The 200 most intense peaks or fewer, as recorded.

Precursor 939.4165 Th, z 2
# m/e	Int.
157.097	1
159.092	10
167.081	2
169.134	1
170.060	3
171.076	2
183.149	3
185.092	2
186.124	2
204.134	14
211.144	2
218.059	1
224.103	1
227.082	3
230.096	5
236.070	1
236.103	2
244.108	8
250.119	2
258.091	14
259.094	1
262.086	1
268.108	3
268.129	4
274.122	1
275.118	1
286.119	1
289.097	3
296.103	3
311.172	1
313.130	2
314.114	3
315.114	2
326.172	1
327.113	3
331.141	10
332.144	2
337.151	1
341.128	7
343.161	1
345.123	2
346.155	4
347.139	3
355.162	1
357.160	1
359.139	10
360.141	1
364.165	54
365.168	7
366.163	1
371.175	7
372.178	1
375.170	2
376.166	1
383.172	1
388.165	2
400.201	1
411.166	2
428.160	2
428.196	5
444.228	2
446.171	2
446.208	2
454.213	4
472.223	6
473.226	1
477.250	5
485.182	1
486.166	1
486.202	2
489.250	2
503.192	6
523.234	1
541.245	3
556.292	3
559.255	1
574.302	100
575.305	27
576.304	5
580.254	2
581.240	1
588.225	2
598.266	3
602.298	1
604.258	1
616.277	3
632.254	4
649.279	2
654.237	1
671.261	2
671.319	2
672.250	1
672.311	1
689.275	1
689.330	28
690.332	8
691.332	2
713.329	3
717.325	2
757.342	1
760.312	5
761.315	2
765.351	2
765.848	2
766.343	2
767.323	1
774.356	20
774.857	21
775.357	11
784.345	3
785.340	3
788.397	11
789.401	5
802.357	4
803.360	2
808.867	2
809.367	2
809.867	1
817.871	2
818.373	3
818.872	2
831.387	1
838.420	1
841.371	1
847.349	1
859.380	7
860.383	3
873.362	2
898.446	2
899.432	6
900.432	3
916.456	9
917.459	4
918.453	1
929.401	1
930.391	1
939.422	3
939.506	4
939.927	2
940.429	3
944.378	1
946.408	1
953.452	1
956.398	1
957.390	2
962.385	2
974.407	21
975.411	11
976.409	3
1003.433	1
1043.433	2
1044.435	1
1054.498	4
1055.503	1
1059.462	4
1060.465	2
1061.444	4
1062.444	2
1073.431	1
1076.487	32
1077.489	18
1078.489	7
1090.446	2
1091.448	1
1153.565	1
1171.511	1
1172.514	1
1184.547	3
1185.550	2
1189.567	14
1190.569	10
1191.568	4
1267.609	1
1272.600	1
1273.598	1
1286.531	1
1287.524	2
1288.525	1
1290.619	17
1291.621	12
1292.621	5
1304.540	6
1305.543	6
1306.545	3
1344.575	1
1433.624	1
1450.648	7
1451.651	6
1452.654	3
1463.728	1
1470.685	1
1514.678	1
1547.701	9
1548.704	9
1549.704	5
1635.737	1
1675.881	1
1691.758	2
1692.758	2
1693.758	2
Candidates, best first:
1) WGSPC(cam)TLC(cam)QVDPIC(cam)GK | 99%
Precursor mass error: -4.6 ppm; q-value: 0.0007; Protein: Fibrillin-1 (FBN1, P35555); Location: 883-898; Taxon: Homo sapiens; Observed mass: 1876.818 Da; Specificity: one end was not made by the enzyme; Order not fixed by the main ion series: G15-K16
Matched peaks:
mz,ion
574.30,y(5)+
364.17,y(3)+
1076.49,y(9)+
689.33,y(6)+
575.31,y(5)+ 13C
774.86,y(13)++ 13C
774.36,y(13)++
1077.49,y(9)+ 13C
1290.62,y(11)+
204.13,y(2)+
1189.57,y(10)+
258.09,internal PC(cam)
1291.62,y(11)+ 13C
788.40,y(7)+
775.36,y(13)++ 13C2
359.14,internal PC(cam)T
331.14,b(3)+
1190.57,y(10)+ 13C
159.09,immonium W
1547.70,y(13)+
916.46,y(8)+
1548.70,y(13)+ 13C
690.33,y(6)+ 13C
244.11,b(2)+
365.17,y(3)+ 13C
341.13,internal PC(cam)T-H2O
371.18,internal PIC(cam)
1078.49,y(9)+ 13C2
1450.65,y(12)+
899.43,y(8)-NH3+
472.22,internal PC(cam)TL
1304.54,b(11)+
1451.65,y(12)+ 13C
503.19,internal C(cam)QVD
1305.54,b(11)+ 13C
230.10,internal PC(cam)-CO
1292.62,y(11)+ 13C2
477.25,y(4)+
576.30,y(5)+ 13C2
760.31,internal PC(cam)TLC(cam)Q
789.40,y(7)+ 13C
1549.70,y(13)+ 13C2
428.20,b(4)+
802.36,b(7)+
917.46,y(8)+ 13C
346.16,y(3)-H2O+
1059.46,y(9)-NH3+
1191.57,y(10)+ 13C2
632.25,internal PC(cam)TLC(cam)
784.35,b(7)-H2O+
900.43,y(8)-NH3+ 13C
347.14,y(3)-NH3+
327.11,internal SPC(cam)-H2O
289.10,internal C(cam)Q
818.37,y(14)++ 13C
1452.65,y(12)+ 13C2
939.42,prec++
940.43,prec++ 13C2
183.15,internal PI-CO
1306.55,b(11)+ 13C2
766.34,y(13)-NH3++ 13C
1060.47,y(9)-NH3+ 13C
765.85,y(13)-NH3++
1692.76,y(15)+ 13C
588.23,b(5)+
939.93,prec++ 13C
1691.76,y(15)+
186.12,y(2)-H2O+
898.45,y(8)-H2O+
211.14,internal PI
809.37,y(14)-H2O++ 13C
671.26,b(6)-H2O+
761.32,internal PC(cam)TLC(cam)Q 13C
671.32,y(6)-H2O+
1062.44,a(9)+
803.36,b(7)+ 13C
388.17,internal C(cam)QV
1090.45,b(9)+
691.33,y(6)+ 13C2
185.09,internal SP
446.17,internal SPC(cam)T
332.14,b(3)+ 13C
313.13,b(3)-H2O+
167.08,internal SP-H2O
818.87,y(14)++ 13C2
808.87,y(14)-H2O++
345.12,internal SPC(cam)
486.20,internal DPIC(cam)
765.35,y(13)-H2O++
1287.52,b(11)-NH3+
817.87,y(14)++
375.17,internal C(cam)TL
1693.76,y(15)+ 13C2
962.39,b(8)+
1172.51,b(10)-H2O+ 13C
1273.60,y(11)-NH3+
1286.53,b(11)-H2O+
157.10,internal SP-CO
360.14,internal PC(cam)T 13C
218.06,internal C(cam)G
274.12,internal LC(cam)
372.18,internal PIC(cam) 13C
473.23,internal PC(cam)TL 13C
262.09,internal C(cam)T
357.16,internal C(cam)TL-H2O
400.20,a(4)+
1272.60,y(11)-H2O+
343.16,internal QVD
1091.45,b(9)+ 13C
326.17,internal DPI
689.28,b(6)+
944.38,b(8)-H2O+
1514.68,b(13)+
809.87,y(14)-H2O++ 13C2
259.09,internal PC(cam) 13C
1171.51,b(10)-H2O+
1288.53,b(11)-NH3+ 13C
1433.62,y(12)-NH3+

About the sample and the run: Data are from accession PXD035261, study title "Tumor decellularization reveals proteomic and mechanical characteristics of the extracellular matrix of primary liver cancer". The sample was taken from Homo sapiens. Peptides were produced with trypsin as the protease. Recorded with HCD fragmentation (instrument: Orbitrap Fusion Lumos).